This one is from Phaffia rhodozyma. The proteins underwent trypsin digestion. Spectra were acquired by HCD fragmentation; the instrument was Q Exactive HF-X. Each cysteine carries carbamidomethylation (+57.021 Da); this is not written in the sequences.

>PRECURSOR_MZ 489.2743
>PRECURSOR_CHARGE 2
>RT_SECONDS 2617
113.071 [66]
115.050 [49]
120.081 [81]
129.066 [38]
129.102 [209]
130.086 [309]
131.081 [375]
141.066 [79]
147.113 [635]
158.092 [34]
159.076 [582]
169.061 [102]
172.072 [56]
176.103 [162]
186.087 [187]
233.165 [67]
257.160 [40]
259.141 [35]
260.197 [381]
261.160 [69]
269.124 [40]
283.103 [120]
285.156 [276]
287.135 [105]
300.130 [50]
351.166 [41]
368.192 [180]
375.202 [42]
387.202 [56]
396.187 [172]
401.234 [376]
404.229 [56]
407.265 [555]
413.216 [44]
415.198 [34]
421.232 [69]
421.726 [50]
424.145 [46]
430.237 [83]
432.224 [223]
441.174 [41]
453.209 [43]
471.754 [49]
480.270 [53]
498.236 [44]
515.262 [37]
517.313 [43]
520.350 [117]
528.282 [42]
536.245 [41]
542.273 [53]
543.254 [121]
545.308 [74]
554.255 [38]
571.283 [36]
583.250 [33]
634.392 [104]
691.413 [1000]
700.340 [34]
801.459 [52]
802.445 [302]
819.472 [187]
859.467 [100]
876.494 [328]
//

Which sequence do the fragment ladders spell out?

Precursor m/z 489.2743 at 2+ works out to 976.534 Da neutral mass.

y series, reading in from the C-terminus, initial value water plus a proton (19.018):
y1 147.113: +128.095 = K
y2 260.197: +113.084 = L/I
y3 407.265: +147.068 = F
y4 520.350: +113.085 = L/I
y5 634.392: +114.042 = N
y6 691.413: +57.021 = G
y7 819.472: +128.059 = Q
y8 876.494: +57.022 = G
Difference between MH+ and the last y ion: 101.05 = T

b-ion series, N-terminus onward, starting at 1.007 (a proton):
b2 159.076: +158.069 = possibly A + S, or G + T (order not shown)
b3 287.135: +128.059 = Q
b? 571.283: +284.148 = possibly Q + R (order not shown)
Step from the final b ion to the whole peptide (MH+ - H2O): 388.25 = a gap, left open

The matched sequence, TGQGNIFIK, has a theoretical mass of 976.534 Da. The masses do not tell L from I, so that choice is not read from the ladders.

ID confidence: firm, 99%
Annotated peaks: 691.413 y6, 147.113 y1, 159.076 b2, 407.265 y3, 260.197 y2, 131.081 a2, 876.494 y8, 130.086 y1-NH3, 802.445 y7-NH3, 285.156 int GNI, 432.224 int GNIF, 129.102 y1-H2O, 186.087 int GQ, 819.472 y7, 520.350 y4, 287.135 b3, 634.392 y5, 859.467 y8-NH3, 430.237 y8-NH3 2+, 120.081 imm. F, 141.066 b2-H2O, 261.160 int IF, 233.165 int IF-CO, 172.072 int GN, 480.270 precursor-H2O 2+, 300.130 int QGN, 413.216 int QGNI, 375.202 int NIF, 441.174 b5-NH3, 269.124 b3-H2O, 554.255 b6-NH3, 571.283 b6, 259.141 a3, 700.340 b7-H2O, 158.092 int GQ-CO